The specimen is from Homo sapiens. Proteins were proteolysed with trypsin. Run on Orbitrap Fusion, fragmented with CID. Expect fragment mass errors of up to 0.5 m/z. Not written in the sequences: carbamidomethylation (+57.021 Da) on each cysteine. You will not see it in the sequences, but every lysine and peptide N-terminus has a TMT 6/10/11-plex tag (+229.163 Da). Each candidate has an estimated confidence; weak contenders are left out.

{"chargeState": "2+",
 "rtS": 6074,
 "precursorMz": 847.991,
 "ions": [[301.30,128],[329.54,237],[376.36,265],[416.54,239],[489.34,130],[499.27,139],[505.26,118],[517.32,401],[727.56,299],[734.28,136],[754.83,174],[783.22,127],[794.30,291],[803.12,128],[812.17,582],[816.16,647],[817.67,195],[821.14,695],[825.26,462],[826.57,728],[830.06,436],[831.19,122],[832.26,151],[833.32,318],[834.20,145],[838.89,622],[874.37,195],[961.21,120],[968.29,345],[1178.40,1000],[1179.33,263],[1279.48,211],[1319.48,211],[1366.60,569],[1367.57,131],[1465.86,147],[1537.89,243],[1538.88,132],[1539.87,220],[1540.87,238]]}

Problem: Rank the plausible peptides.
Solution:
  VSTPIFSTQEK (confidence 0.99)

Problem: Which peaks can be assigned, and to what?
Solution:
* 301.30 = a1
* 376.36 = y1
* 489.34 = a3
* 499.27 = b3-H2O
* 505.26 = y2
* 517.32 = b3
* 727.56 = b5
* 734.28 = y4
* 821.14 = y5
* 838.89 = parent-H2O^2
* 874.37 = b6
* 961.21 = b7
* 968.29 = y6
* 1178.40 = y8
* 1179.33 = y8+i
* 1279.48 = y9
* 1319.48 = b10
* 1366.60 = y10
* 1367.57 = y10+i

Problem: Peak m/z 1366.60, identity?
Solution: m/z 1366.60, ion y10, the last 10 residues (STPIFSTQEK), charge 1+.

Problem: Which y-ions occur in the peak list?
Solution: y1, y2, y4, y5, y6, y8, y9 and y10.